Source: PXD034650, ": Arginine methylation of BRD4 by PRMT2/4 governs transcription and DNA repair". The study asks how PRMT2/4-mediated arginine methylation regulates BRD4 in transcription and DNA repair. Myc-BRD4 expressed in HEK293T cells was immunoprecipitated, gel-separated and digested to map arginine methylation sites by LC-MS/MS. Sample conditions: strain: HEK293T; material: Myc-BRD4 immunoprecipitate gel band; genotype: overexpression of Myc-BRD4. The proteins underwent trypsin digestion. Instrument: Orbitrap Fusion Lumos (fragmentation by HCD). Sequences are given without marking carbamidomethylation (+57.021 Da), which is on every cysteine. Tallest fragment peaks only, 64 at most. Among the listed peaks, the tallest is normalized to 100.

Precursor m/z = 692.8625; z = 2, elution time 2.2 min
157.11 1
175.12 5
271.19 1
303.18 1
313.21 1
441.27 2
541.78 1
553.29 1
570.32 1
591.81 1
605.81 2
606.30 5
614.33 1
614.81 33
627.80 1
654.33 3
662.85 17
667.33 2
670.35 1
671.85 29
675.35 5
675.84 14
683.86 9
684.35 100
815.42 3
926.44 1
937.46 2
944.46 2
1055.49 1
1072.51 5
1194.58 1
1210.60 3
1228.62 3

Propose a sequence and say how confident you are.
RRQEQQQQQR
Chance of being right: 0.99

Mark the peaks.
  684.35 p-NH3 2+
  614.81 y9 2+
  683.86 p-H2O 2+
  175.12 y1
  606.30 y9-NH3 2+
  1072.51 y8
  815.42 y6
  1210.60 b9
  1228.62 y9
  441.27 b3
  605.81 b9 2+
  944.46 y7
  937.46 b7-NH3
  313.21 b2
  1055.49 y8-NH3
  570.32 b4
  157.11 y1-H2O
  541.78 b8 2+
  926.44 y7-H2O
  553.29 b4-NH3
  303.18 y2

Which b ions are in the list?
b2, b3, b4, b8 and b9.

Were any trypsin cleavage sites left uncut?
Count: 2. Location: after R1 and R2.

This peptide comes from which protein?
Bromodomain-containing protein 4 (BRD4, O60885), residues 1281 to 1290.